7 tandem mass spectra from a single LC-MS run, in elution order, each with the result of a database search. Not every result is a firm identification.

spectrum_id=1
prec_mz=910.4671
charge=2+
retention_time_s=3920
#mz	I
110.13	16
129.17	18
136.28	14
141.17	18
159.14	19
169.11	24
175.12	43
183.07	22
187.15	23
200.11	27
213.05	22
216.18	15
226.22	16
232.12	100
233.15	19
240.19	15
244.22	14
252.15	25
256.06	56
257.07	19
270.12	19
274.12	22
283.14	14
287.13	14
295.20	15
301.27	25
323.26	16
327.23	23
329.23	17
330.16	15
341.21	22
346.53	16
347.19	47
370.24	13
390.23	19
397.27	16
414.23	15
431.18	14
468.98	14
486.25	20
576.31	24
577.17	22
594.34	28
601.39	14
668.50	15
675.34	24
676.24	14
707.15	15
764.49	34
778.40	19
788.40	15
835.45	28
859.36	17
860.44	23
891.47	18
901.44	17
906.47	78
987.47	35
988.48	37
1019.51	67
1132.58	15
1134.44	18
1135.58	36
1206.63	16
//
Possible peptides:
  AQTNADSIIAAGIYGAQR, probability 0.99
Elemental formula: C77H126N24O27
Bond coverage: 11 of 17
Observed mass: 1818.920 Da
Annotated peaks:
y9	906.47
y10	1019.51
y1	175.12
y7	764.49
y8	835.45
y5	594.34
b2	200.11
b3	301.27
y5-H2O	576.31
b2-NH3	183.07
b5	486.25
p-H2O(2+)	901.44
b4-H2O	397.27
y4-NH3	414.23
y11	1132.58
b3-H2O	283.14
b6 or y12-H2O(2+)	601.39
y4	431.18

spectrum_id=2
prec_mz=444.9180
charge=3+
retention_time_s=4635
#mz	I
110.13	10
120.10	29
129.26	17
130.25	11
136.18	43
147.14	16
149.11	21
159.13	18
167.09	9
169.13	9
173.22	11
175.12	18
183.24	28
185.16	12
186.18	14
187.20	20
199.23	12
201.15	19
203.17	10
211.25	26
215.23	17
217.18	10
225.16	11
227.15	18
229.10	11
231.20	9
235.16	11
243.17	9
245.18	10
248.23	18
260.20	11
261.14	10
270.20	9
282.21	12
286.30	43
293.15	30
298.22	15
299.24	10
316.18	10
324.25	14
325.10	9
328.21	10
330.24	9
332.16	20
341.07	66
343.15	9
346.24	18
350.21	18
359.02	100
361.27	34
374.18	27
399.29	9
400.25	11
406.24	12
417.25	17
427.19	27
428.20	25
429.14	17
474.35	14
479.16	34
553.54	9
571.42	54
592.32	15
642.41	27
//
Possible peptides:
  DAYELVAPILTK, probability 0.50
  DAYELVAPLLTK, probability 0.50
These differ only by I and L, which have the same mass.
Observed mass: 1331.732 Da
Annotated peaks (best match):
y5	571.42
y5(2+)	286.30
immonium Y	136.18
y3	361.27
b4	479.16
y6	642.41
b2	187.20
b3-H2O	332.16
a2	159.13
b3	350.21
y2	248.23
b6(2+)	346.24
y1	147.14
b5	592.32
y4	474.35
b2-H2O	169.13

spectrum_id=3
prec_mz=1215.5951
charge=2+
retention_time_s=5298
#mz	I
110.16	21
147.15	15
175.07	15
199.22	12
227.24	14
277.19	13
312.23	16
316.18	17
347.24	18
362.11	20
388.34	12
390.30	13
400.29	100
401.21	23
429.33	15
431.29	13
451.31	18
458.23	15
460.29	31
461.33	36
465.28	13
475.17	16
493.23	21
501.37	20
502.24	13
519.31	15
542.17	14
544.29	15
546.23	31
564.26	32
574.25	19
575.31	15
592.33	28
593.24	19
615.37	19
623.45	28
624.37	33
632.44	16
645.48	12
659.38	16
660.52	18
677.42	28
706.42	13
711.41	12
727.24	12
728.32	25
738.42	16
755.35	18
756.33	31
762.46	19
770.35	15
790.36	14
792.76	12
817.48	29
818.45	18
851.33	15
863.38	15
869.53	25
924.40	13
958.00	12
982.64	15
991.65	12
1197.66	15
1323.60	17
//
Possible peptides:
  IAYDTLVM(ox)ALGSTSNDFNTPGVK, probability 0.90
Elemental formula: C106H168N26O37S
Bond coverage: 9 of 22
Observed mass: 2429.176 Da
Annotated peaks:
y4	400.29
b5	564.26
b5-H2O	546.23
b6	677.42
y4 13C	401.21
y5	501.37
y6	615.37
y7	762.46
y13	1323.60
b6-H2O	659.38
y1	147.15
y9	991.65

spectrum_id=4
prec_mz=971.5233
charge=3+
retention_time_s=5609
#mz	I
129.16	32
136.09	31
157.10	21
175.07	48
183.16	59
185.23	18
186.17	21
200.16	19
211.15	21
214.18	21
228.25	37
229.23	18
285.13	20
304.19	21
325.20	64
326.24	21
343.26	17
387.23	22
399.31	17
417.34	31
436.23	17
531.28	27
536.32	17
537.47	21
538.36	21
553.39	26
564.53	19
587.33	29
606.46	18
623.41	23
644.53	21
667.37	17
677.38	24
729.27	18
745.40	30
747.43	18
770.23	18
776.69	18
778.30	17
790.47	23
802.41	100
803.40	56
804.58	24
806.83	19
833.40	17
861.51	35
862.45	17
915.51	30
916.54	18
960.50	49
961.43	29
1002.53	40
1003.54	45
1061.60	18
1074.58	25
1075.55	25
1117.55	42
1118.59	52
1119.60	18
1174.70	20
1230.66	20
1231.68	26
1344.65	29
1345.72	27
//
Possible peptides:
  SPHIQNLAVGGVANPINLDSIGTLNLER, probability 0.99
Elemental formula: C126H210N38O41
Bond coverage: 18 of 27
Observed mass: 2911.548 Da
Annotated peaks:
y7	802.41
y7 13C	803.40
y22(2+)	1118.59
b9	960.50
y1	175.07
y10	1117.55
y9	1002.53
b8	861.51
y3	417.34
y6	745.40
y8	915.51
y12	1344.65
b9 13C	961.43
b12(2+)	587.33
y12 13C	1345.72
y4	531.28
b22-H2O(2+)	1075.55
b11	1074.58
b6	677.38
b7	790.47
a2 or y1-H2O	157.10
y2	304.19
y11	1230.66
y8 13C	916.54
y14(2+)	778.30
b8 13C	862.45

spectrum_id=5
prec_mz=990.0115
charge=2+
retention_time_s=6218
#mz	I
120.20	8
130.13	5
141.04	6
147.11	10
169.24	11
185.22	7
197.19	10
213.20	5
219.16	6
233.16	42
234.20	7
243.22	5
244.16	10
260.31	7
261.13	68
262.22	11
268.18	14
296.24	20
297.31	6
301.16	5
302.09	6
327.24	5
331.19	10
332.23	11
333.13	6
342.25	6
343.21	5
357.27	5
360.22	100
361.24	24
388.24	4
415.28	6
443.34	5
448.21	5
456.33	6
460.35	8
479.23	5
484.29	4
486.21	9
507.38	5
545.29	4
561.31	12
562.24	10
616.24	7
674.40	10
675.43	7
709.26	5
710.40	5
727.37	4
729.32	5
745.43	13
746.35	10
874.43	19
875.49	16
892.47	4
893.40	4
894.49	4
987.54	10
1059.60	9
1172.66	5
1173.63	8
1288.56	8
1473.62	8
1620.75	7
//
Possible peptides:
  M(ox)LVFGQDNAIEALTEAIK, probability 0.99
Elemental formula: C87H143N21O29S
Bond coverage: 13 of 17
Observed mass: 1978.008 Da
Annotated peaks:
b3	360.22
b2	261.13
a2	233.16
b3 13C	361.24
y8	874.43
y7	745.43
y5	561.31
a3	332.23
y3	331.19
y6	674.40
y9	987.54
y1	147.11
y4	460.35
b12-NH3	1288.56
y2	260.31
a15	1620.75
b3-H2O	342.25
y4-NH3	443.34
y11	1172.66
a4	479.23
b4	507.38
y1-NH3	130.13
a8	893.40
y7-H2O	727.37

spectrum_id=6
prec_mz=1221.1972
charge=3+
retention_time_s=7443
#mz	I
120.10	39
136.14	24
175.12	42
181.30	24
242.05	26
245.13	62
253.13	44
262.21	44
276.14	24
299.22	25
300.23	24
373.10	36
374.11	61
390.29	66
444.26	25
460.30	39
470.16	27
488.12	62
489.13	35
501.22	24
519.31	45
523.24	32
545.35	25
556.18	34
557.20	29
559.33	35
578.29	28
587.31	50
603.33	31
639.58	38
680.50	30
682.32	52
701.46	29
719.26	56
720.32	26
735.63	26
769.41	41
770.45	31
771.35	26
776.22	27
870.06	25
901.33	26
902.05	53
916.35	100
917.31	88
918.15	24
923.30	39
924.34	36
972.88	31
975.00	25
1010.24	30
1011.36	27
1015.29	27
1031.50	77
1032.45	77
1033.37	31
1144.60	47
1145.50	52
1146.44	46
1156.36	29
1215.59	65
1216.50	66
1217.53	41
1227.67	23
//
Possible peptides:
  HDTSDYGFSYGAGLQFNPM(ox)ENVALDFSYEQSR, probability 0.99
Elemental formula: C161H225N41O56S
Bond coverage: 17 of 31
Observed mass: 3660.570 Da
Annotated peaks:
y7	916.35
y8	1031.50
y3	390.29
y21(2+)	1216.50
y10	1215.59
b6	719.26
y5	682.32
b10(2+)	587.31
y9	1144.60
y4	519.31
b2	253.13
y2	262.21
y1	175.12
y6	769.41
immonium F	120.10
b8	923.30
b5	556.18
b7	776.22
b6 13C	720.32
immonium Y	136.14
y4-H2O	501.22

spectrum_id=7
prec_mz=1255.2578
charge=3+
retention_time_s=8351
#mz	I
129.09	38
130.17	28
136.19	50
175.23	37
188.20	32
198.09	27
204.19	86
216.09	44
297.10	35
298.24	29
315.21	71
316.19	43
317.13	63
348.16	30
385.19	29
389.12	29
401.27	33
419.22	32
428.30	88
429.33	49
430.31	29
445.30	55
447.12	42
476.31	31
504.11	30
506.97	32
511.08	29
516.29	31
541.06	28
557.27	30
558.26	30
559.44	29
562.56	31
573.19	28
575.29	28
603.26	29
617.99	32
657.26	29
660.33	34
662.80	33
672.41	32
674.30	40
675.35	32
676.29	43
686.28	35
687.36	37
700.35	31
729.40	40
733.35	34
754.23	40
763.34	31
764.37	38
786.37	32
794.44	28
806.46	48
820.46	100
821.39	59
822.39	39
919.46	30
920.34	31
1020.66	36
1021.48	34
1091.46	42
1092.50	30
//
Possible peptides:
  NTVLM(ox)PSYVNIGAYVDEGTMVDTWATVGSC(cam)AQIGK, probability 0.90
Elemental formula: C163H255N41O55S3
Bond coverage: 15 of 34
Observed mass: 3762.752 Da
Annotated peaks:
y8	820.46
b4	428.30
y2	204.19
b3	315.21
y3	317.13
y8 13C	821.39
y4	445.30
immonium Y	136.19
b2	216.09
y6	676.29
y11	1091.46
y1-H2O	129.09
y10	1020.66
b6	672.41
a2	188.20
y5	516.29
y7	763.34
y11 13C	1092.50
y9	919.46
b5-H2O	557.27
y10(2+)	511.08
b5	575.29
b2-H2O	198.09

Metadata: Cells pelleted, boiled in SDS buffer, separated on 12% SDS-PAGE, each lane cut into six slices, reduced (TCEP), alkylated (iodoacetamide), trypsin digested in gel; HPLC-ESI-MS/MS on Orbitrap Fusion Lumos. The sample: organism: Salmonella enterica serovar Typhimurium; material: cells; medium: M9CA medium with glucose. Proteolysis: trypsin. What were the spectra measured on? Orbitrap Fusion Lumos. Fragment m/z values are accurate only to about 0.5.